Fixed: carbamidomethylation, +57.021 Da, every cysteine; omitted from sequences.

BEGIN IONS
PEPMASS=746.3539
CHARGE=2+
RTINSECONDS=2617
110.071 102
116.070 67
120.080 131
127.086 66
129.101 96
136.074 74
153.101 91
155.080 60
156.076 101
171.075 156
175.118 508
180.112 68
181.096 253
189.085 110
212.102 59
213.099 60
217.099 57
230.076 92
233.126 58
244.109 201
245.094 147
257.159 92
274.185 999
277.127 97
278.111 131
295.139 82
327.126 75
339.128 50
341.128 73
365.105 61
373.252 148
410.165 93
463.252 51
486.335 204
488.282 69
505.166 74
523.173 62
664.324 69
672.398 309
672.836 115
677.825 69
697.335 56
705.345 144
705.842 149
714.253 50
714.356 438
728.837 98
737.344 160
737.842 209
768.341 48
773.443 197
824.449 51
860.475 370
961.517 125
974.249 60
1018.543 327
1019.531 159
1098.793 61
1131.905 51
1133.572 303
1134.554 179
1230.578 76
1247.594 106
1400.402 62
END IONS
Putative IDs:
1. M[Oxidation]PNDGTSTGEIVVR, 99%
Modified residues: oxidation on M1
Theoretical neutral mass: 1490.7035 Da
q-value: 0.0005
Neutral mass: 1490.693 Da
Identified fragments: 171.075 -> int TS-H2O, 175.118 -> y1, 181.096 -> b2-CH4SO, 189.085 -> int TS, 212.102 -> int PN, 217.099 -> a2, 230.076 -> int ND, 245.094 -> b2, 257.159 -> y2-NH3, 274.185 -> y2, 295.139 -> b3-CH4SO, 327.126 -> int PND, 341.128 -> b3-H2O, 373.252 -> y3, 410.165 -> b4-CH4SO, 486.335 -> y4, 664.324 -> y13-NH3²⁺, 672.398 -> y6, 672.836 -> y13²⁺, 714.356 -> p-CH4SO²⁺, 737.344 -> p-H2O²⁺, 737.842 -> p-NH3²⁺, 773.443 -> y7, 860.475 -> y8, 961.517 -> y9, 1018.543 -> y10, 1133.572 -> y11, 1230.578 -> y12-NH3

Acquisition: The proteins had been digested by trypsin. The instrument was Q Exactive, and the fragmentation method was HCD.